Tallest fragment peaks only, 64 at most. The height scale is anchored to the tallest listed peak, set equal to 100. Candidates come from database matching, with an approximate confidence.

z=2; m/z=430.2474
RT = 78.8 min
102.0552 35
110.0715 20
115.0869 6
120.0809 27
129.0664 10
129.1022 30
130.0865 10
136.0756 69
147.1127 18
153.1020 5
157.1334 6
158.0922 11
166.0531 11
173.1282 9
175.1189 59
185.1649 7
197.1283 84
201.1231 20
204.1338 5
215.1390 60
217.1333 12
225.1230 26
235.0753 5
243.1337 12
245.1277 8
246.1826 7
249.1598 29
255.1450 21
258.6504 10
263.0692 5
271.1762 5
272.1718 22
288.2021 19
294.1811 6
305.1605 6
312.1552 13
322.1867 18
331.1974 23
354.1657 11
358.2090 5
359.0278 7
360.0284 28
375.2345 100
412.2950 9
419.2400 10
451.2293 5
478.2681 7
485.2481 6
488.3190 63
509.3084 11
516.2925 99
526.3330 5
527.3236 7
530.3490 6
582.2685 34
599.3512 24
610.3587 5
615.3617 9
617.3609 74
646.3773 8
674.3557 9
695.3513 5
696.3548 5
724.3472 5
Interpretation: ELEISLR
Match probability: 99%
Mods: none
Share of listed intensity explained: 39%
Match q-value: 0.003
Order not fixed by the main ion series: E1-L2
Matched peaks:
102.06	a1
158.09	y1-17
175.12	y1
215.14	a2
225.12	b2-18
243.13	b2
271.18	y2-17
288.20	y2
354.17	b3-18
358.21	y3-17
375.23	y3
488.32	y4
599.35	y5-18
617.36	y5

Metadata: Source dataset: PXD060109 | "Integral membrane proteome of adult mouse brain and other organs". Sampled organism(s): Mus musculus. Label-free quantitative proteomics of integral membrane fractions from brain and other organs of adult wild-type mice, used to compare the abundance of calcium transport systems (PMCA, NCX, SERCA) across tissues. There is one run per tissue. Experimental condition: genotype: wild type; material: forebrain; extract: integral membrane fraction (carbonate-extracted); time: adult. Digestion enzyme: trypsin.